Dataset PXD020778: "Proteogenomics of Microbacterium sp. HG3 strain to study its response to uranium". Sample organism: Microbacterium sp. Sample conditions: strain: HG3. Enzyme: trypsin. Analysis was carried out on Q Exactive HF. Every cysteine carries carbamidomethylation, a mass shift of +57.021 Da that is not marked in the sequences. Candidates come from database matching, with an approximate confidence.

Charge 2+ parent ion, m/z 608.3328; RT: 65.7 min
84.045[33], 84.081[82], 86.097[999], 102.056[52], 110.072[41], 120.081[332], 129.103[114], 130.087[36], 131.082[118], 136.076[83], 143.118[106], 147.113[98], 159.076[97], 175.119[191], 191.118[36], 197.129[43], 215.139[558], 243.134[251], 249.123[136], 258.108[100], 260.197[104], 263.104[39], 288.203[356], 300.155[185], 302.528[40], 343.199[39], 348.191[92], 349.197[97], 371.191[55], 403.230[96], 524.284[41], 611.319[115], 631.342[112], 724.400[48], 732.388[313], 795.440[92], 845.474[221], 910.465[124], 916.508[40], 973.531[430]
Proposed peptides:
#1 LEGALTIDDLR, probability 99%
Elemental formula: C52H90N14O19; Share of listed intensity explained: 66%; Bond coverage: 8 of 10
Peak identities: 86.097 immonium L/I, 215.139 a2, 973.531 y9, 288.203 y2, 732.388 y6, 243.134 b2, 845.474 y7, 175.119 y1, 300.155 b3, 631.342 y5, 258.108 int. EGA, 403.230 y3, 371.191 b4, 102.056 immonium E, 916.508 y8, 343.199 a4, 84.045 immonium E-H2O
Probably co-isolated: SAFDALSYSVR (2+, m/z 608.30): 159.076 b2, 524.284 y4, 724.400 y6, 795.440 y7, 910.465 y8